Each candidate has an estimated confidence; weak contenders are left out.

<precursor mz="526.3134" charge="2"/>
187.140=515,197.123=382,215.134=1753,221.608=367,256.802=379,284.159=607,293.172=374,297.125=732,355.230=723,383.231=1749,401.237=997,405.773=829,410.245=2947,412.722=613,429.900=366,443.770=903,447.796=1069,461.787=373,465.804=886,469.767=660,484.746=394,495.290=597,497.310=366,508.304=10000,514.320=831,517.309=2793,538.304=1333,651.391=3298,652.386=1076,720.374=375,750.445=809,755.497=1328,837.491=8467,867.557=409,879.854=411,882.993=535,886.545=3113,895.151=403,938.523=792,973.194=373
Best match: ITSVIKLMF
Conf.: 99%
Elemental formula: C50H86N10O12S | Theoretical neutral mass: 1050.6147 Da | Precursor error: -2.4 ppm | Explained intensity: 62% | Bond coverage: 7 of 8 | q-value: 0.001 | Source protein: Saccharopine dehydrogenase-like oxidoreductase (SCCPDH, Q8NBX0) | Species: Homo sapiens | Neutral mass: 1050.612 Da
Assignments:
187.140=515 a2,197.123=382 b2-H2O,215.134=1753 b2,221.608=367 ?,256.802=379 ?,284.159=607 b3-H2O,293.172=374 ?,297.125=732 y2,355.230=723 ?,383.231=1749 b4-H2O,401.237=997 b4,405.773=829 ?,410.245=2947 y7-H2O 2+,412.722=613 ?,429.900=366 ?,443.770=903 b8 2+,447.796=1069 ?,461.787=373 ?,465.804=886 ?,469.767=660 y8 2+,484.746=394 ?,495.290=597 ?,497.310=366 ?,508.304=10000 ?,514.320=831 b5,517.309=2793 p-H2O 2+,538.304=1333 y4,651.391=3298 y5,652.386=1076 ?,720.374=375 ?,750.445=809 y6,755.497=1328 b7,837.491=8467 y7,867.557=409 ?,879.854=411 ?,882.993=535 ?,886.545=3113 b8,895.151=403 ?,938.523=792 y8,973.194=373 ?

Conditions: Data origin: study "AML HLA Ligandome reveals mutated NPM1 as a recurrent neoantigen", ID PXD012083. Organism: Homo sapiens. Sample details: material: peripheral blood mononuclear cells; clinical group: acute myeloid leukemia; extract: HLA-bound peptides (immunoprecipitation). Digestion enzyme: none used. Spectra were acquired by CID fragmentation.